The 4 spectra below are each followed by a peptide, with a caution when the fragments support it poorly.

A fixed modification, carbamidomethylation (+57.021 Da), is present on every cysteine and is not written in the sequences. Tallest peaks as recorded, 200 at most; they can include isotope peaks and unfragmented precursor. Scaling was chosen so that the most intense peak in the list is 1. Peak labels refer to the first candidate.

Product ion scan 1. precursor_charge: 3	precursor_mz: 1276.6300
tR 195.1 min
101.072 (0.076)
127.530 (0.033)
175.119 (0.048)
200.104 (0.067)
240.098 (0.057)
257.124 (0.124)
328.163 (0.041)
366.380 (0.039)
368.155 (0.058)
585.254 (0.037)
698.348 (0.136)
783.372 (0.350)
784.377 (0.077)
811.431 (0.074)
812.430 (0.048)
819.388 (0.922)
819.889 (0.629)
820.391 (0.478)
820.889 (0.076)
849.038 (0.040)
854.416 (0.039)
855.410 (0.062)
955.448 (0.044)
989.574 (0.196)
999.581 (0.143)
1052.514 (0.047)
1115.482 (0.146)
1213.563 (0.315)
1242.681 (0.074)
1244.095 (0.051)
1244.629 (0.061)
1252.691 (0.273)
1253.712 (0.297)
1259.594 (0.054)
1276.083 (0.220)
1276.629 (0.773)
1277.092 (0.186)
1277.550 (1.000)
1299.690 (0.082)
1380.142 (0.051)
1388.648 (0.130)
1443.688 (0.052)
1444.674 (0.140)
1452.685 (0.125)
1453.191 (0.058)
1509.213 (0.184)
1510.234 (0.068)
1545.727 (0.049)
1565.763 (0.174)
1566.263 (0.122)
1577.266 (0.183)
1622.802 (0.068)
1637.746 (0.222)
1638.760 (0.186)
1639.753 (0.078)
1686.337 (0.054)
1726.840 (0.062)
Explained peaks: [(175.12, "y1 +R"), (783.37, "y7"), (854.42, "y8 +A"), (955.45, "y9 +T"), (1115.48, "y10 +C"), (1443.69, "y13 +SQL"), (1637.75, "y15 +PP"), (819.39, "y15(2+)"), (1388.65, "y24(2+)"), (1452.69, "y25(2+) +Q"), (1509.21, "y26(2+) +L"), (1565.76, "y27(2+) +L"), (1686.34, "y29(2+) +QL"), (200.10, "b2 +AQ"), (328.16, "b3 +Q"), (585.25, "b5 +EQ"), (698.35, "b6 +L"), (811.43, "b7 +L"), (1380.14, "y24-NH3(2+)"), (1276.63, "prec(3+)"), (257.12, "QQ internal"), (101.07, "imm(Q)"), (784.38, "y7 13C"), (812.43, "b7 13C"), (819.89, "y15(2+) 13C"), (820.39, "y15(2+) 13C2"), (820.89, "y15(2+) 13C3"), (1453.19, "y25(2+) 13C"), (1566.26, "y27(2+) 13C"), (1638.76, "y15 13C"), (1639.75, "y15 13C2")]
Matches:
  AQQEQLLLQKQLQQQQQQ(+0.98)PPSQLCTAPASSHER (0.15)
  AQQEQLLLQKQLQ(+0.98)QQQQQPPSQLCTAPASSHER (0.10)
  AQQEQLLLQKQLQQ(+0.98)QQQQPPSQLCTAPASSHER (0.10)
  AQQEQLLLQKQLQQQ(+0.98)QQQPPSQLCTAPASSHER (0.10)
  anything else (0.55)
Too few site-determining ions to place the modification firmly.
Measured neutral mass: 3826.868 Da

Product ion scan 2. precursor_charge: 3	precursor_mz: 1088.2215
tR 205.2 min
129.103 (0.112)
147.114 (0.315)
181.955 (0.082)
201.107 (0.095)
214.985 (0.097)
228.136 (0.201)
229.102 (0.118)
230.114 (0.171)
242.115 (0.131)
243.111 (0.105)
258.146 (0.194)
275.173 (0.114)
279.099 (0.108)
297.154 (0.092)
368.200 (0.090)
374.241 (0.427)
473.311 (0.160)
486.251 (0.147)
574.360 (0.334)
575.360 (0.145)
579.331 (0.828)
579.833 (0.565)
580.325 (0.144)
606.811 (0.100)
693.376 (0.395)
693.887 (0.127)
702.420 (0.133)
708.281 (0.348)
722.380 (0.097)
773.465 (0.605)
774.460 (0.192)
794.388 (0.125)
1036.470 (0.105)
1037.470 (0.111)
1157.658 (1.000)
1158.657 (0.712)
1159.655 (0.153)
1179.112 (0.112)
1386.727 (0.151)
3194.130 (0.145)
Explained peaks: [(147.11, "y1 +K"), (275.17, "y2 +Q"), (374.24, "y3 +V"), (473.31, "y4 +V"), (574.36, "y5 +T"), (702.42, "y6 +Q"), (773.47, "y7 +A"), (1157.66, "y11"), (579.33, "y11(2+)"), (693.38, "y13(2+) +PM"), (279.10, "b2 +N(+0.98)Y"), (708.28, "b6"), (1036.47, "b10"), (129.10, "y1-H2O"), (258.15, "y2-NH3"), (201.11, "PM-CO internal"), (228.14, "NL internal"), (229.10, "PM internal"), (230.11, "TQ internal"), (242.12, "SGP internal"), (243.11, "QN internal"), (575.36, "y5 13C"), (579.83, "y11(2+) 13C"), (1037.47, "b10 13C"), (1158.66, "y11 13C"), (1159.66, "y11 13C2")]
Matches:
  N(+0.98)YTQEASLGALQNLTAGSGPMPTSVAQTVVQK (0.85)
  anything else (0.15)
Elemental formula: C139H228N38O50S
Theoretical neutral mass: 3261.6187 Da
Share of listed intensity explained: 82%
Organism: Homo sapiens
Measured neutral mass: 3261.643 Da
Residues whose order the peaks leave open: N1-Y2, T3-A6, S7-A10, L11-G19, P20-M21, P22-V25

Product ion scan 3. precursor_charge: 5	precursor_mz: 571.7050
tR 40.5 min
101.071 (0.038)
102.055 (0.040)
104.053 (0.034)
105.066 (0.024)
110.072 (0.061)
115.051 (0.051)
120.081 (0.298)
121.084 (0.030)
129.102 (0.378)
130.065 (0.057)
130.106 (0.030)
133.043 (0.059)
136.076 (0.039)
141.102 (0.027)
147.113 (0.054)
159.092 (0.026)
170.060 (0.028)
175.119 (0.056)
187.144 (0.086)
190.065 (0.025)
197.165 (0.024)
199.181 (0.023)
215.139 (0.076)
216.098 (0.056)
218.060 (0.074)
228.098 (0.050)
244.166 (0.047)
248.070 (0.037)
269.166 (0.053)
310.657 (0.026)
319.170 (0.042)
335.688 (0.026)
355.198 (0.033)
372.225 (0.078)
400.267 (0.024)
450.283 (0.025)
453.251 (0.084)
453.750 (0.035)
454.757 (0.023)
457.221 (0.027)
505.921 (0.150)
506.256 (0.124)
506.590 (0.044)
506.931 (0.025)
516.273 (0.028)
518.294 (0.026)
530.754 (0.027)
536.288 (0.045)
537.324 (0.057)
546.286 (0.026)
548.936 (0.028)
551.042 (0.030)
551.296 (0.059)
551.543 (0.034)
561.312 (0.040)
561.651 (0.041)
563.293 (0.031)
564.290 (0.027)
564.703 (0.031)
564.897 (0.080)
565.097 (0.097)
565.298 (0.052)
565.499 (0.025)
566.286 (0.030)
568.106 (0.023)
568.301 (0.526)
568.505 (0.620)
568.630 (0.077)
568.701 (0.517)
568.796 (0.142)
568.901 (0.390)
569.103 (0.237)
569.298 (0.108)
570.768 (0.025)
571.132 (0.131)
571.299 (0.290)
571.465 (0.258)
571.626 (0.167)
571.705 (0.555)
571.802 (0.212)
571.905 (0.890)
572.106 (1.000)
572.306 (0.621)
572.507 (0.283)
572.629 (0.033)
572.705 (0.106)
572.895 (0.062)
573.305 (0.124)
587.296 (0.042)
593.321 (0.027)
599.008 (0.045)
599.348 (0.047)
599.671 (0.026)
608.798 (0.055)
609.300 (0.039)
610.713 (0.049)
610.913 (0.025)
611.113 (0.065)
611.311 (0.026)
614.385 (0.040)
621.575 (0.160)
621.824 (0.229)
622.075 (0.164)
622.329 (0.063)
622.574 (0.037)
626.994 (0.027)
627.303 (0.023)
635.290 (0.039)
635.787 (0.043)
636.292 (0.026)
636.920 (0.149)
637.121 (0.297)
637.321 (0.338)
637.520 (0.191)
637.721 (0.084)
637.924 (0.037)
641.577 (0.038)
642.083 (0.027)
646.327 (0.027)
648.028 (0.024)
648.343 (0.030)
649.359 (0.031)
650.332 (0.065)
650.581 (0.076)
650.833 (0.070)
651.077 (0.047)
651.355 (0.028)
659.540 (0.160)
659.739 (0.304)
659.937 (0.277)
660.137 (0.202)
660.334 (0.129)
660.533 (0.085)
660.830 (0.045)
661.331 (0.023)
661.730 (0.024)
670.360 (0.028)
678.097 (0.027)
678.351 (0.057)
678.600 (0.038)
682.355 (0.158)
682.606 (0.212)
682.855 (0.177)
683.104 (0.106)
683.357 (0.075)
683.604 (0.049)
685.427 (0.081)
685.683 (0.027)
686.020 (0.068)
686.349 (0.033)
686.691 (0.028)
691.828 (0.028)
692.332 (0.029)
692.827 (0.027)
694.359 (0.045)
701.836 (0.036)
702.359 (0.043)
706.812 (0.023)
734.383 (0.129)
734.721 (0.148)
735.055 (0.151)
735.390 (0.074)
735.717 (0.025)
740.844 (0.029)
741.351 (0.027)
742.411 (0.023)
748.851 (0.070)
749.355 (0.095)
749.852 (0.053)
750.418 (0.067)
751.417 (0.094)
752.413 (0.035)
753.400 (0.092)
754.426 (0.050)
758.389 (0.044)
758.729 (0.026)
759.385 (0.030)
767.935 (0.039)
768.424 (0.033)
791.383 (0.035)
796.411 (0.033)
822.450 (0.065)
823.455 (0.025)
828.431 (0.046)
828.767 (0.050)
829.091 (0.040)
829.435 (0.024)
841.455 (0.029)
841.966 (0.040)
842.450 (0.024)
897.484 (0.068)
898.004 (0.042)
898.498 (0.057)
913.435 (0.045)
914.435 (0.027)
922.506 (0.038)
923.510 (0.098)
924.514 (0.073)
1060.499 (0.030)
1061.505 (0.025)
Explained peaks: [(147.11, "y1 +K"), (244.17, "y2 +P"), (400.27, "y3 +R"), (537.32, "y4 +H"), (269.17, "y4(2+)"), (753.40, "y6 +SE"), (913.44, "y7 +C"), (457.22, "y7(2+)"), (1060.50, "y8 +F"), (530.75, "y8(2+)"), (587.30, "y9(2+) +L"), (734.38, "y18(3+)"), (828.43, "y21(3+) +PNA"), (129.10, "b2(2+) +KK"), (372.23, "b3 +D"), (751.42, "b7"), (767.94, "b14(2+)"), (841.46, "b15(2+) +F"), (561.31, "b15(3+)"), (898.00, "b16(2+) +L"), (599.01, "b16(3+)"), (648.03, "b17(3+) +F"), (355.20, "b3-NH3"), (319.17, "b6-NH3(2+)"), (568.11, "prec-H2O(5+)"), (568.30, "prec-NH3(5+)"), (571.71, "prec(5+)"), (102.06, "imm(E)"), (110.07, "imm(H)"), (120.08, "imm(F)"), (133.04, "imm(C(cam))"), (121.08, "imm(F) 13C"), (561.65, "b15(3+) 13C"), (568.51, "prec-NH3(5+) 13C"), (568.70, "prec-NH3(5+) 13C2"), (568.90, "prec-NH3(5+) 13C3"), (571.91, "prec(5+) 13C"), (572.11, "prec(5+) 13C2"), (572.31, "prec(5+) 13C3"), (734.72, "y18(3+) 13C"), (735.06, "y18(3+) 13C2"), (735.39, "y18(3+) 13C3"), (828.77, "y21(3+) 13C"), (898.50, "b16(2+) 13C"), (914.44, "y7 13C"), (1061.51, "y8 13C")]
Matches:
  KKDPNAPKRPPSAFFLFCSEHRPK (0.99)
Elemental formula: C130H200N38O33S
Theoretical neutral mass: 2853.4861 Da
Share of listed intensity explained: 41%
Organism: Homo sapiens
Measured neutral mass: 2853.489 Da
Residues whose order the peaks leave open: P4-A6, K8-F14, S19-E20

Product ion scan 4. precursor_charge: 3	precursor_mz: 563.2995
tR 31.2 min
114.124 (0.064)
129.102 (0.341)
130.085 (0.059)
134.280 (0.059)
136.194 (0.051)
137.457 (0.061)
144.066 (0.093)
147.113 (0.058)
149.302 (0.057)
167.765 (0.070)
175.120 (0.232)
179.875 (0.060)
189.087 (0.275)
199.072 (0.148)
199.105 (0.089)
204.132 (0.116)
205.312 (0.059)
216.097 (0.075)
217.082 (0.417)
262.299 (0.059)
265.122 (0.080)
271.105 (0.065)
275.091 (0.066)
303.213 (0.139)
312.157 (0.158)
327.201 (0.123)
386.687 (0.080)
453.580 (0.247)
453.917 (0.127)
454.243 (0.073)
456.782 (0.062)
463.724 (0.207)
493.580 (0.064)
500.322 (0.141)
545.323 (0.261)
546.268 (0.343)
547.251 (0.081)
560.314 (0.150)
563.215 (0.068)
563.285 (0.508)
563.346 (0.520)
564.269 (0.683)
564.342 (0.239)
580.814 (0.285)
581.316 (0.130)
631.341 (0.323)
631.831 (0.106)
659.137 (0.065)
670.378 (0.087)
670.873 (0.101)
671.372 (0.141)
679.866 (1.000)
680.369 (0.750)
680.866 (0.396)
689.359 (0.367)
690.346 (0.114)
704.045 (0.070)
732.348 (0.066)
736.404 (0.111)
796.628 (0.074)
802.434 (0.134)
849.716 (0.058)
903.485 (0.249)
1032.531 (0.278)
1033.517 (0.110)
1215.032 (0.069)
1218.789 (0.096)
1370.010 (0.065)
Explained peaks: [(175.12, "y1 +R"), (303.21, "y2 +K"), (560.31, "y4 +QE"), (689.36, "y5 +E"), (802.43, "y6 +I"), (903.49, "y7 +T"), (1032.53, "y8 +E"), (580.81, "y9(2+) +K"), (631.34, "y10(2+) +T"), (679.87, "y11(2+) +P"), (453.58, "y11(3+)"), (736.40, "y12(2+) +L"), (217.08, "b2 +N(+0.98)T"), (670.87, "y11-H2O(2+)"), (199.07, "b2-H2O"), (312.16, "b3-H2O"), (189.09, "a2"), (199.11, "PT internal"), (327.20, "PTK internal"), (670.38, "PTKETI internal"), (453.92, "y11(3+) 13C"), (581.32, "y9(2+) 13C"), (671.37, "y11-H2O(2+) 13C"), (680.37, "y11(2+) 13C"), (680.87, "y11(2+) 13C2")]
Matches:
  N(+0.98)TLPTKETIEQEKR (0.99)
Elemental formula: C71H122N20O27
Theoretical neutral mass: 1686.8788 Da
Share of listed intensity explained: 53%
Organism: Homo sapiens
Measured neutral mass: 1686.877 Da
Residues whose order the peaks leave open: N1-T2, Q11-E12

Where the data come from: This sample is of Homo sapiens origin. The peptides result from digestion with trypsin. Ions fragmented via HCD.